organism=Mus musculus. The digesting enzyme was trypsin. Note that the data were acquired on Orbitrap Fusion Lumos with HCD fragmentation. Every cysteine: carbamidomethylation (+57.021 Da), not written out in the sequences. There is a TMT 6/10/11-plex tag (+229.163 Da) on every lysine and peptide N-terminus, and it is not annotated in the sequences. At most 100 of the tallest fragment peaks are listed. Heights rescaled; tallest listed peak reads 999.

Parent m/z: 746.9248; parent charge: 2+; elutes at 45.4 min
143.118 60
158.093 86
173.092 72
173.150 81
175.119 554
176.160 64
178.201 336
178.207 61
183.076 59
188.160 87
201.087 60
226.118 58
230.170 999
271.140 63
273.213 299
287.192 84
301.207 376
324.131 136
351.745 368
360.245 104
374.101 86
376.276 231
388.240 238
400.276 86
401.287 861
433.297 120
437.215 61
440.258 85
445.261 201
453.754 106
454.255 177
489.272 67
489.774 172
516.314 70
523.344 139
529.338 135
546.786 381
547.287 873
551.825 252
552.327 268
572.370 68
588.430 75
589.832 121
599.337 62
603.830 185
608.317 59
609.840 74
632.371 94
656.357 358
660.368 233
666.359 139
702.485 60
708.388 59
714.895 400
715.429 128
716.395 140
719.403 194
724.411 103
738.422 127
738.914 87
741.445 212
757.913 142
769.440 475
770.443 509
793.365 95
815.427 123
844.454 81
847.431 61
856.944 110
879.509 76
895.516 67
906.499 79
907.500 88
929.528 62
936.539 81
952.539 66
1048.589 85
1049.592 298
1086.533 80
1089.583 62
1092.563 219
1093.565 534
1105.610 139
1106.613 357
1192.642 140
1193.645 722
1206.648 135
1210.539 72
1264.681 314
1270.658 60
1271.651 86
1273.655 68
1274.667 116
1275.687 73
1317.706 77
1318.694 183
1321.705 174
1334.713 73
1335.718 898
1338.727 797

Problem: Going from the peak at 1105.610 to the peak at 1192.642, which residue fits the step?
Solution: Gap: 87.032 | Match: serine (S) | Residue mass: 87.032

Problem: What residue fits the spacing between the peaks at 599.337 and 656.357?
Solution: The match is glycine (G): gap 57.020, residue mass 57.021.

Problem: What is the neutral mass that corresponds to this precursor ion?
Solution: Computed: 1491.835 Da. Method: (m/z − 1.00728) × 2.

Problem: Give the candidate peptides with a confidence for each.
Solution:
- ASGPGGLHADLLR (99%)

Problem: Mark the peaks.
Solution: [(158.093, "y(1)-NH3+"), (175.119, "y(1)+"), (230.170, "intact tag"), (273.213, "a(1)+"), (301.207, "b(1)+"), (324.131, "int. HAD"), (360.245, "a(2)+"), (388.240, "b(2)+"), (401.287, "y(3)+"), (437.215, "int. LHAD"), (445.261, "b(3)+"), (453.754, "b(8)++"), (489.272, "b(9)++"), (516.314, "y(4)+"), (546.786, "b(10)++"), (599.337, "b(5)+"), (656.357, "b(6)+"), (724.411, "y(6)+"), (741.445, "a(7)+"), (769.440, "b(7)+"), (906.499, "b(8)+"), (907.500, "b(8)+ isotope"), (1048.589, "y(10)+"), (1092.563, "b(10)+"), (1105.610, "y(11)+"), (1192.642, "y(12)+")]

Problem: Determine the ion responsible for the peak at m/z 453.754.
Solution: The annotation at m/z 453.754 is b(8)++, which stands for the first 8 residues (ASGPGGLH), charge 2+.

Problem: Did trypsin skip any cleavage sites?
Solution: None were missed.